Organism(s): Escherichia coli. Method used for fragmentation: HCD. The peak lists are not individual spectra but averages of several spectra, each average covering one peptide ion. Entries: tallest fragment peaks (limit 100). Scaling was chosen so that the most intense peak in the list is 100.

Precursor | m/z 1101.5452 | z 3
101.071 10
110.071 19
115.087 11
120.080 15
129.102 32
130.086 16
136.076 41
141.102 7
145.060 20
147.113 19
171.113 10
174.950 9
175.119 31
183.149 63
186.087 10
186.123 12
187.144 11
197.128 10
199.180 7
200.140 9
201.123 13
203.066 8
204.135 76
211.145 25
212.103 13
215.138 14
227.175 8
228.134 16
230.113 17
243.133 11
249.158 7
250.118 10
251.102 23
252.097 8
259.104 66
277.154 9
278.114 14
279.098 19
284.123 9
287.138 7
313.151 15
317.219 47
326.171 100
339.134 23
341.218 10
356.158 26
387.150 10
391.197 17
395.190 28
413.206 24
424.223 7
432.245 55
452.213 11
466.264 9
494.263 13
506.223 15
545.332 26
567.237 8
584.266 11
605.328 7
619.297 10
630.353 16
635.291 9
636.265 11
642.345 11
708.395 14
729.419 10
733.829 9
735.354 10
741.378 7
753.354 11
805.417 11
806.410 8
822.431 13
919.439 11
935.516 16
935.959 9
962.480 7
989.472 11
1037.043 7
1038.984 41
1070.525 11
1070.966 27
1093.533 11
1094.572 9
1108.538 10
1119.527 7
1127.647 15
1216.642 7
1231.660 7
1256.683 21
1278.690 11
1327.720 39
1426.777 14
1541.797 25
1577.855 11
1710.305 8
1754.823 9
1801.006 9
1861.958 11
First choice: SGNPLDSVTQM(ox)GAQVSHGQ(deam)LETILNYIDIGK
Estimated confidence: 0.55
Not ruled out: SGN(deam)PLDSVTQM(ox)GAQVSHGQLETILNYIDIGK, probability 0.25; SGNPLDSVTQM(ox)GAQ(deam)VSHGQLETILNYIDIGK, probability 0.10; SGNPLDSVTQ(deam)M(ox)GAQVSHGQLETILNYIDIGK, probability 0.10
Same sequence; the site is what is uncertain.
Source protein: Aldehyde dehydrogenase B (aldB, P37685); Organism: Escherichia coli
Explained peaks (top candidate):
101.071 Imm-Q
110.071 Imm-H
129.102 y1-H2O
130.086 y1-NH3
136.076 Imm-Y
145.060 b2
147.113 y1
186.123 y2-H2O
204.135 y2
259.104 b3
317.219 y3
326.171 PLD internal
339.134 b4-NH3
341.218 ILN internal
356.158 b4
391.197 LNY internal
413.206 PLDS internal
432.245 y4
452.213 b5-NH3
506.223 NYID internal
545.332 y5
567.237 b6-NH3
584.266 b6
708.395 y6
753.354 b8-NH3
805.417 y7-NH3
806.410 y7-NH3 isotope
822.431 y7
935.516 y8
1278.690 y11
1577.855 y14